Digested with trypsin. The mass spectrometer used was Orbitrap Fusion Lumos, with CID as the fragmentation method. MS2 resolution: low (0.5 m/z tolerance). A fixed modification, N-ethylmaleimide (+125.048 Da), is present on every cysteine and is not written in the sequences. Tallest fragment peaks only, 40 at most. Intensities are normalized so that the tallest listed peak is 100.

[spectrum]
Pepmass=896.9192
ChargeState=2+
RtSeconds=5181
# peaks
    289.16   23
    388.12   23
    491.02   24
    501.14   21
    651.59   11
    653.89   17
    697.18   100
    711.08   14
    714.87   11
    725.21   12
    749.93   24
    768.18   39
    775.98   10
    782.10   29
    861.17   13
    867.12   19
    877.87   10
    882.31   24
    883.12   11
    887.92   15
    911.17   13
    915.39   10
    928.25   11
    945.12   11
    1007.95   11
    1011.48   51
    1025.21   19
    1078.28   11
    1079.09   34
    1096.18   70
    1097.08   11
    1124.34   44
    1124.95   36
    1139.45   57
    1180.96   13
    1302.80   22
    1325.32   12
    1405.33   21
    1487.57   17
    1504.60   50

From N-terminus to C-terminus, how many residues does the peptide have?
A total of 16 residues.

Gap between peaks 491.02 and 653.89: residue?
The gap equals 162.87 and corresponds to tyrosine (Y), which has a residue mass of 163.06.

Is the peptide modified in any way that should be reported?
None.

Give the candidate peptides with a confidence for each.
* DCFYGAENAPVIVGGR (prob. 0.99)

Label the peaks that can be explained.
y7+ (697.18); b9+ (1096.18); y12+ (1139.45); y10+ (1011.48); b13+ (1504.60); y8+ (768.18); b6+ (782.10); y9+ (882.31); b3+ (491.02); y4+ (388.12); y3+ (289.16); b12+ (1405.33); y5+ (501.14); b8+ (1025.21); b4+ (653.89); b13-NH3+ (1487.57); parent-H2O++ (887.92); b5+ (711.08); b7+ (911.17); y14++ (725.21); y13++ (651.59); b9+ M+1 (1097.08); b9-H2O+ (1078.28)

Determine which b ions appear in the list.
b3, b4, b5, b6, b7, b8, b9, b12 and b13.

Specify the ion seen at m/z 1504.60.
That's b13+ at m/z 1504.60, in other words the first 13 residues (DCFYGAENAPVIV), charge 1+.